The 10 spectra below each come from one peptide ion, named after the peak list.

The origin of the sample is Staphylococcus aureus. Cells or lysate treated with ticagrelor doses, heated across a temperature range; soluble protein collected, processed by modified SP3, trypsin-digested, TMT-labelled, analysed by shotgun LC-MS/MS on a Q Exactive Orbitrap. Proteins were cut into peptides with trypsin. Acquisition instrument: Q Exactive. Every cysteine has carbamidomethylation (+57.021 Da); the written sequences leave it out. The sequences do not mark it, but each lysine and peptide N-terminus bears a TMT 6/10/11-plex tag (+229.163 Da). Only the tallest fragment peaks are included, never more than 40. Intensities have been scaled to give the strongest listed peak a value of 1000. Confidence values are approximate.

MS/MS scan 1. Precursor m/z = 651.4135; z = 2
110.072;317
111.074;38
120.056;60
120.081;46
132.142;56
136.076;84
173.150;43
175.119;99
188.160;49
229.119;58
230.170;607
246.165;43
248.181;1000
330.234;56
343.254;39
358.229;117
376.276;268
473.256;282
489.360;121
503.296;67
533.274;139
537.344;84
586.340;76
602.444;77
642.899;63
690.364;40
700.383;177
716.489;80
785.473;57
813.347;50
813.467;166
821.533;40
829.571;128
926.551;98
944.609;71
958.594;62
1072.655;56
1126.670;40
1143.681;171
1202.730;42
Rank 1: QDLNLLK (high, 99%)
Chemical formula: C53[13C]8H106N12[15N]2O16
Precursor neutral mass: 1300.812 Da
Residues the ladder does not order: none
Peak assignments:
* 230.170 = whole tag
* 473.256 = b2
* 376.276 = y1
* 700.383 = b4
* 813.467 = b5
* 829.571 = y5
* 489.360 = y2
* 358.229 = b1
* 926.551 = b6
* 716.489 = y4
* 602.444 = y3
* 586.340 = b3
* 642.899 = p-NH3 2+
* 785.473 = a5
* 330.234 = a1

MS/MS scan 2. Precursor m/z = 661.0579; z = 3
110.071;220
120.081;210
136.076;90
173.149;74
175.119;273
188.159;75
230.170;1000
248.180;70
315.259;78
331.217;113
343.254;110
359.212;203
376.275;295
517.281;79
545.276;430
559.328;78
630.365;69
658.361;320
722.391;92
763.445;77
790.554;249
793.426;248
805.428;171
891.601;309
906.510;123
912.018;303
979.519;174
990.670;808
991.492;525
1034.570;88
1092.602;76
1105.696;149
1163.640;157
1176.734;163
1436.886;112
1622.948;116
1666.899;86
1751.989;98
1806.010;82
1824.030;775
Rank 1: EGEIFADVTGKK (high, 99%)
Chemical formula: C81[13C]12H152N17[15N]3O26
Precursor neutral mass: 1980.152 Da
Residues the ladder does not order: G2-E3, G10-K11
Peak assignments:
* 230.170 = whole tag
* 990.670 = y5
* 991.492 = b7
* 545.276 = b3
* 658.361 = b4
* 891.601 = y4
* 376.275 = y1
* 790.554 = y3
* 120.081 = imm(F)
* 359.212 = b1
* 805.428 = b5
* 1176.734 = y7
* 1105.696 = y6
* 1622.948 = y11
* 331.217 = a1
* 1436.886 = y9
* 517.281 = a3
* 630.365 = a4

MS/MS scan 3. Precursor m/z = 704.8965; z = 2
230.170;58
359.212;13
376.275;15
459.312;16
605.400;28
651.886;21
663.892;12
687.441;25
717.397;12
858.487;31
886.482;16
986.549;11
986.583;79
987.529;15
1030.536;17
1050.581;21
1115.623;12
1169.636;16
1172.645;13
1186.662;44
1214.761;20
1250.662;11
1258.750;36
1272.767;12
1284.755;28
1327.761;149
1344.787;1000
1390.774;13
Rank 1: EIREEM[Oxidation]K (fairly high, 90%)
Chemical formula: C54[13C]8H107N13[15N]2O19S
Precursor neutral mass: 1407.778 Da
Residues the ladder does not order: I2-E5
Peak assignments:
* 986.583 = y6-CH4SO
* 230.170 = whole tag
* 858.487 = a5
* 1050.581 = y6
* 459.312 = y2-CH4SO
* 886.482 = b5
* 376.275 = y1
* 359.212 = b1
* 717.397 = y4-CH4SO

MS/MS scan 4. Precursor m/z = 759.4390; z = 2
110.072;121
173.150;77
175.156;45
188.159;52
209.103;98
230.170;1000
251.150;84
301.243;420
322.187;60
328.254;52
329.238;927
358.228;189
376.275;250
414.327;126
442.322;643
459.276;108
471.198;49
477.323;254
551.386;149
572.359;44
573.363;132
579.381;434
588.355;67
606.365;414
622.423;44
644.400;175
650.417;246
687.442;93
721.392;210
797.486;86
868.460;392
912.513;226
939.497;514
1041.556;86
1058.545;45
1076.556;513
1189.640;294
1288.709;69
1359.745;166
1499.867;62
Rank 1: VIHAFDETK (high, 99%)
Chemical formula: C64[13C]8H114N14[15N]2O19
Precursor neutral mass: 1516.863 Da
Residues the ladder does not order: none
Peak assignments:
* 230.170 = whole tag
* 329.238 = b1
* 442.322 = b2
* 939.497 = y6
* 1076.556 = y7
* 579.381 = b3
* 301.243 = a1
* 606.365 = y3
* 868.460 = y5
* 1189.640 = y8
* 477.323 = y2
* 376.275 = y1
* 650.417 = b4
* 912.513 = b6
* 721.392 = y4
* 551.386 = a3
* 414.327 = a2
* 110.072 = imm(H)
* 209.103 = internal-HA
* 1041.556 = b7
* 797.486 = b5
* 251.150 = internal-IH
* 588.355 = y3-H2O
* 322.187 = internal-IHA
* 471.198 = internal-HAFD
* 1058.545 = y7-H2O
* 622.423 = a4

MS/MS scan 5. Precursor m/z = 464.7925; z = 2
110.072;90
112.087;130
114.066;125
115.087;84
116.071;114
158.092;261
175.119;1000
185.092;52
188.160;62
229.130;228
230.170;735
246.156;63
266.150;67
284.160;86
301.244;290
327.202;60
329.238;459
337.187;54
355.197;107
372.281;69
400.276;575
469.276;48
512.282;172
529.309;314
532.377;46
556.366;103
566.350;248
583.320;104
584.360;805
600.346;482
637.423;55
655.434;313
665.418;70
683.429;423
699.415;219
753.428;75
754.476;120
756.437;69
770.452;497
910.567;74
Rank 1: VAPSVAR (high, 99%)
Chemical formula: C38[13C]4H74N11[15N]O11
Precursor neutral mass: 927.570 Da
Residues the ladder does not order: P3-S4
Peak assignments:
* 175.119 = y1
* 584.360 = b4
* 230.170 = whole tag
* 400.276 = b2
* 600.346 = y6
* 329.238 = b1
* 683.429 = b5
* 529.309 = y5
* 655.434 = a5
* 301.244 = a1
* 158.092 = y1-NH3
* 566.350 = b4-H2O
* 229.130 = y2-NH3
* 512.282 = y5-NH3
* 112.087 = imm(R-NH3)
* 355.197 = internal-APSV
* 583.320 = y6-NH3
* 556.366 = a4
* 284.160 = internal-PSV
* 665.418 = b5-H2O
* 372.281 = a2
* 266.150 = internal-PSV-H2O
* 246.156 = y2
* 185.092 = internal-PS

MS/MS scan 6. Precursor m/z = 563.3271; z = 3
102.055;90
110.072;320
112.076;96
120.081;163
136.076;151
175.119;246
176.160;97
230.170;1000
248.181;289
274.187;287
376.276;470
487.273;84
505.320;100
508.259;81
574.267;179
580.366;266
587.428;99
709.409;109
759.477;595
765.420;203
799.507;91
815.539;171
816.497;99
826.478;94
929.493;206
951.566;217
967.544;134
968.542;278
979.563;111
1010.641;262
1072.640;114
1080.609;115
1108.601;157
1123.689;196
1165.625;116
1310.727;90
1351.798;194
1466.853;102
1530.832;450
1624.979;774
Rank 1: KGDGYEGFK (high, 99%)
Chemical formula: C69[13C]12H125N14[15N]3O21
Precursor neutral mass: 1686.959 Da
Residues the ladder does not order: G2-D3
Peak assignments:
* 230.170 = whole tag
* 759.477 = b3
* 376.276 = y1
* 580.366 = y3
* 951.566 = a5
* 929.493 = y6
* 120.081 = imm(F)
* 1108.601 = b6
* 136.076 = imm(Y)
* 1165.625 = b7
* 1080.609 = a6
* 979.563 = b5
* 709.409 = y4
* 587.428 = b1
* 816.497 = b4
* 102.055 = imm(E)

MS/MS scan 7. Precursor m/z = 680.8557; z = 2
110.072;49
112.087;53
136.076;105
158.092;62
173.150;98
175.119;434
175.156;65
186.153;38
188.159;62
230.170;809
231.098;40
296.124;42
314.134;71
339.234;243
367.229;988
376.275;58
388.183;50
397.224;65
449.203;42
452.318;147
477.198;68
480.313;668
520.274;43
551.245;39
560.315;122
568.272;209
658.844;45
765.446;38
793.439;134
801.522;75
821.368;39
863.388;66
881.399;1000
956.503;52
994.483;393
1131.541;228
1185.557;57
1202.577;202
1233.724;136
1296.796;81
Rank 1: HIPSEYTER (high, 99%)
Chemical formula: C57[13C]4H94N15[15N]O19
Precursor neutral mass: 1359.697 Da
Residues the ladder does not order: P3-E5, T7-E8
Peak assignments:
* 881.399 = y7
* 367.229 = b1
* 230.170 = whole tag
* 480.313 = b2
* 175.119 = y1
* 994.483 = y8
* 339.234 = a1
* 568.272 = y4
* 452.318 = a2
* 793.439 = b5
* 136.076 = imm(Y)
* 314.134 = internal-PSE
* 477.198 = internal-PSEY
* 863.388 = y7-H2O
* 397.224 = b5 2+
* 158.092 = y1-NH3
* 112.087 = imm(R-NH3)
* 956.503 = b6
* 388.183 = y3-NH3
* 110.072 = imm(H)
* 520.274 = b7-H2O 2+
* 296.124 = internal-PSE-H2O
* 231.098 = internal-TE
* 551.245 = y4-NH3
* 765.446 = a5

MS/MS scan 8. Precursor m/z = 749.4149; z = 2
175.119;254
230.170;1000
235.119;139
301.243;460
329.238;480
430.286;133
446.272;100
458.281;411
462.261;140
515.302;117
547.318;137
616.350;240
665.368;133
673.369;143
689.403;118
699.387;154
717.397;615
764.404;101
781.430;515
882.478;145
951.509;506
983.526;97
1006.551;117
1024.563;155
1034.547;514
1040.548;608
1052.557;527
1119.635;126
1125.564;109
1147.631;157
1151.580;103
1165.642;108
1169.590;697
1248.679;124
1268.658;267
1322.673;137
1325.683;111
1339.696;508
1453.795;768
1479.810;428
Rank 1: VEGTTPHTITGR (high, 99%)
Chemical formula: C61[13C]4H109N18[15N]O21
Precursor neutral mass: 1496.815 Da
Residues the ladder does not order: P6-H7, T10-G11
Peak assignments:
* 230.170 = whole tag
* 1169.590 = y11
* 717.397 = b5
* 1040.548 = y10
* 1052.557 = b8
* 781.430 = y7
* 1034.547 = b8-H2O
* 951.509 = b7
* 329.238 = b1
* 301.243 = a1
* 458.281 = b2
* 175.119 = y1
* 616.350 = b4
* 1147.631 = b9-H2O
* 1024.563 = a8
* 699.387 = b5-H2O
* 882.478 = y8
* 235.119 = internal-PH
* 547.318 = y5
* 430.286 = a2
* 1248.679 = b10-H2O
* 689.403 = a5
* 515.302 = b3
* 1165.642 = b9
* 1151.580 = y11-H2O
* 764.404 = y7-NH3
* 446.272 = y4
* 983.526 = y9

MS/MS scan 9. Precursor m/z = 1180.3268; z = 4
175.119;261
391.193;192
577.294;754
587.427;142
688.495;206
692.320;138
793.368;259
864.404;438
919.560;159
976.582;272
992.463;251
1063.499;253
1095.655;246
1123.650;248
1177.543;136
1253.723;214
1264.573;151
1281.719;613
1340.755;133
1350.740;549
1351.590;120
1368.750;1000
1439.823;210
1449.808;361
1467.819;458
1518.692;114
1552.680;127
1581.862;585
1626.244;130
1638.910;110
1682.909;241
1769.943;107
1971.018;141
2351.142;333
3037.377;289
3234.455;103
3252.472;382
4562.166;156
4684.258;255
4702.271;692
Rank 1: KSGSTGFGTSVNTSSNATSKDESFTSNSSNAQATDSVSER (high, 99%)
Chemical formula: C184[13C]12H316N53[15N]3O78
Precursor neutral mass: 4717.278 Da
Residues the ladder does not order: S2-T5, G8-T9, S15-N16, A17-T25, S26-S28, S36-V37, S38-E39
Peak assignments:
* 1368.750 = b10
* 577.294 = y5
* 1281.719 = b9
* 1581.862 = b12
* 1350.740 = b10-H2O
* 1467.819 = b11
* 864.404 = y8
* 1449.808 = b11-H2O
* 976.582 = b6
* 175.119 = y1
* 793.368 = y7
* 1063.499 = y10
* 992.463 = y9
* 1123.650 = b7
* 1095.655 = a7
* 1682.909 = b13
* 1253.723 = a9
* 1439.823 = a11
* 391.193 = y3
* 919.560 = b5
* 1264.573 = y12
* 587.427 = b1
* 1971.018 = b16
* 692.320 = y6
* 1177.543 = y11
* 1340.755 = a10
* 1626.244 = y29 2+
* 1552.680 = y15
* 1518.692 = y27 2+
* 1769.943 = b14
* 3234.455 = y29-NH3

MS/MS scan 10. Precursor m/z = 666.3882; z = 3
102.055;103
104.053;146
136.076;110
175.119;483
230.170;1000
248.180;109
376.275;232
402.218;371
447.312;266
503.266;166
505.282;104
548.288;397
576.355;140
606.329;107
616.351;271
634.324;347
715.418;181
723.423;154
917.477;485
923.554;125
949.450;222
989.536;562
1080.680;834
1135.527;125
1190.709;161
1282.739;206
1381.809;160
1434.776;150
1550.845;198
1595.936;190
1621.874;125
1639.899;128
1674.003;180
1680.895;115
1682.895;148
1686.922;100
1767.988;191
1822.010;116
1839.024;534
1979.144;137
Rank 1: GDTIVSDKFEAK (high, 99%)
Chemical formula: C81[13C]12H152N17[15N]3O27
Precursor neutral mass: 1996.143 Da
Residues the ladder does not order: G1-D2, S6-D7
Peak assignments:
* 230.170 = whole tag
* 1080.680 = y5
* 917.477 = b7
* 402.218 = b2
* 616.351 = b4
* 447.312 = y2
* 376.275 = y1
* 1282.739 = y7
* 1550.845 = b10
* 1595.936 = y10
* 715.418 = b5
* 503.266 = b3
* 1381.809 = y8
* 723.423 = y4
* 576.355 = y3
* 1621.874 = b11
* 102.055 = imm(E)